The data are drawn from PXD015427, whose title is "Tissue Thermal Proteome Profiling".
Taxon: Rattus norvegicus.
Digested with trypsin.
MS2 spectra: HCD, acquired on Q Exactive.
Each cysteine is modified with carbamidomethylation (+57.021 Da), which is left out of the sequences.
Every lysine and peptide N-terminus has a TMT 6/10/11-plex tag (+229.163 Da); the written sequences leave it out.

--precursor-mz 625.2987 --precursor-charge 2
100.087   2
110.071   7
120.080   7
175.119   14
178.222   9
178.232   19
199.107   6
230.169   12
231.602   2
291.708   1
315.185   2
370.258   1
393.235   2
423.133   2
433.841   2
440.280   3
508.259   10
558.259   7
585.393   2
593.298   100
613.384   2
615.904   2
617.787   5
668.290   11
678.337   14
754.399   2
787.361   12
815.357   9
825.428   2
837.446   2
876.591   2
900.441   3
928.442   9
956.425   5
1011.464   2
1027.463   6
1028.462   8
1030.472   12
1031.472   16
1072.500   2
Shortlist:
1. YDCFLM[+15.9949]R	99%
Modifications: oxidation on M6 | Elemental formula: C52[13C]4H85N12[15N]O15S2 | Backbone bonds with an ion: 6 of 6 | From protein: Steryl-sulfatase (Arsl, Q32KK0) | Residues: 253-259 | Organism: Rattus norvegicus | Observed mass: 1248.583 Da | Residues whose order the peaks leave open: none
Matched peaks:
y1: 175.119
b1: 393.235
b2: 508.259
b3: 668.290
b4: 815.357
b5: 928.442
y5-CH4SO: 678.337
a4: 787.361
a5: 900.441
parent-CH4SO++: 593.298
imm(F): 120.080
tag ion: 230.169